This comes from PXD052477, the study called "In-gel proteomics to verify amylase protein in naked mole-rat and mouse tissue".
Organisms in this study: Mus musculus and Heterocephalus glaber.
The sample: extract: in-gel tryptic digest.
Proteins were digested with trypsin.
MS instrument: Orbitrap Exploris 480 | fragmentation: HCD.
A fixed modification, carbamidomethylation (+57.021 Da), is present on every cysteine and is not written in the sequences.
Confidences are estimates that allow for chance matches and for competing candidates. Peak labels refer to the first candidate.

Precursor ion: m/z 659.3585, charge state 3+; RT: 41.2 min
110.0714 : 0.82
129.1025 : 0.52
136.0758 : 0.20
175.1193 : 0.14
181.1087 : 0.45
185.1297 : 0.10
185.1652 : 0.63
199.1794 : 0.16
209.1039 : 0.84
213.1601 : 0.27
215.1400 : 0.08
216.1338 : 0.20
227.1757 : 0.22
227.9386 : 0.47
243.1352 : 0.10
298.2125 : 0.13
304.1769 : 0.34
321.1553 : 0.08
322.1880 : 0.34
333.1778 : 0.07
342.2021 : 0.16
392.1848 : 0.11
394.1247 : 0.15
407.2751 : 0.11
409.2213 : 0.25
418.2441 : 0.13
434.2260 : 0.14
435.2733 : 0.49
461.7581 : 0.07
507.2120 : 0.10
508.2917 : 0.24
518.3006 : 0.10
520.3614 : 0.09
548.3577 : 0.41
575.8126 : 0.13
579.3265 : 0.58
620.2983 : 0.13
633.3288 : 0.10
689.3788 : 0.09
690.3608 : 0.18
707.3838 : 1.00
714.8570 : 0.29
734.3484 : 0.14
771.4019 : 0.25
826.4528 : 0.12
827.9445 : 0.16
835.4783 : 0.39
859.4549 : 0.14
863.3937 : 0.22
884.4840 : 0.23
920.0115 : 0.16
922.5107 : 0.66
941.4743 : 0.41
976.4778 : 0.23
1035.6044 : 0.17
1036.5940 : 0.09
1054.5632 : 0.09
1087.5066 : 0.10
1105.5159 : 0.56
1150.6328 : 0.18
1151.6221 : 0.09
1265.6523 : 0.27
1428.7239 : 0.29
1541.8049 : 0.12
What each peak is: 110.0714 (H immonium), 136.0758 (Y immonium), 175.1193 (y_1), 181.1087 (a_2), 185.1297 (int AL), 199.1794 (int LI-CO), 209.1039 (b_2), 216.1338 (int SK), 227.1757 (int LI), 298.2125 (int ALI), 304.1769 (b_3-H2O), 321.1553 (y_2-NH3), 322.1880 (b_3), 392.1848 (int IYD), 394.1247 (int YDD), 407.2751 (a_4), 409.2213 (y_3), 418.2441 (y_7 2+), 435.2733 (b_4), 461.7581 (y_8 2+), 507.2120 (int IYDD), 508.2917 (y_4), 518.3006 (y_9 2+), 520.3614 (a_5), 548.3577 (b_5), 575.8126 (y_10 2+), 579.3265 (y_5), 633.3288 (y_11 2+), 690.3608 (y_6-NH3), 707.3838 (y_6), 714.8570 (y_12 2+), 771.4019 (y_13 2+), 826.4528 (b_7), 827.9445 (y_14 2+), 835.4783 (y_7), 884.4840 (y_15 2+), 920.0115 (y_16 2+), 922.5107 (y_8), 941.4743 (b_8), 1035.6044 (y_9), 1054.5632 (b_9), 1150.6328 (y_10), 1265.6523 (y_11), 1428.7239 (y_12), 1541.8049 (y_13)
Interpretation: HALIIYDDLSKQAVAYR
Estimated probability: 0.99
Other candidates: nothing close
Theoretical neutral mass: 1975.0527 Da; Precursor error: +0.5 ppm; Matched intensity: 74%; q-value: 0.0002; Measured neutral mass: 1975.054 Da